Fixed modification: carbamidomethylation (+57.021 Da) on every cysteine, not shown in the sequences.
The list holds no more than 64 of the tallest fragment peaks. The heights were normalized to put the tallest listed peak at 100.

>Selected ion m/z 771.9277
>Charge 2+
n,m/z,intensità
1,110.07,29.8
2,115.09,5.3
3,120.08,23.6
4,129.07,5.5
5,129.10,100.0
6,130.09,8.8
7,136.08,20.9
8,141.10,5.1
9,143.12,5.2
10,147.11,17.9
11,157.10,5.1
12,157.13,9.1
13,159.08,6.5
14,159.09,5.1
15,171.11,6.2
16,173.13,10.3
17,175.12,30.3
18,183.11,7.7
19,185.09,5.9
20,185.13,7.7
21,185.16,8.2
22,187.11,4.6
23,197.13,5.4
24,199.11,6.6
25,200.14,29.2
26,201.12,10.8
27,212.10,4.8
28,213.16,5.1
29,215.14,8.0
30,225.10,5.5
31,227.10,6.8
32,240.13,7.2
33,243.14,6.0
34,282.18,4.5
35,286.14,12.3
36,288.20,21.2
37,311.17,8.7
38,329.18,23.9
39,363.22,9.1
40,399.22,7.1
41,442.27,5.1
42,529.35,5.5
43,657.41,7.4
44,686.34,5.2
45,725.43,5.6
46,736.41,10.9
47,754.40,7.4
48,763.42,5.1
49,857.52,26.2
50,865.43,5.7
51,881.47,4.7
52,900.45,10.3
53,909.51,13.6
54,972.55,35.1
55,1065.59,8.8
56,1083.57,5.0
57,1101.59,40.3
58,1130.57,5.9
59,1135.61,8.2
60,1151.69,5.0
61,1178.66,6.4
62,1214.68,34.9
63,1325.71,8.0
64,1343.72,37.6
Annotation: 173.13 internal SL-CO | 175.12 y1 | 183.11 b2-NH3 | 200.14 b2 | 201.12 internal SL | 215.14 internal EL-CO | 243.14 internal EL | 288.20 y2 | 311.17 b3-H2O | 329.18 b3 | 442.27 b4 | 529.35 y4 | 657.41 y5 | 686.34 b6 | 736.41 y12++ | 763.42 prec-NH3++ | 857.52 y7 | 972.55 y8 | 1101.59 y9 | 1214.68 y10 | 1325.71 y11-H2O | 1343.72 y11
Top candidate: AKELEDSLQQLLR
Probability correct: 99%
Other contenders: none in contention
PTMs: none | Molecular formula: C66H115N19O23 | Calculated mass: 1541.8413 Da | Matched intensity: 46% | Cleavages seen: 10 of 12 | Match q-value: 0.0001

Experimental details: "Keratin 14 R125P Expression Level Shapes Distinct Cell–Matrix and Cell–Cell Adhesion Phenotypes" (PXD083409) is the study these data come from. Sample origin: Homo sapiens. Sample details: material: integrin adhesion complexes from keratinocytes; time: 72 h culture; extract: DTBP-crosslinked integrin adhesion complex isolation, in-gel trypsin digestion. The sample was digested using trypsin. MS/MS acquired on Q Exactive HF.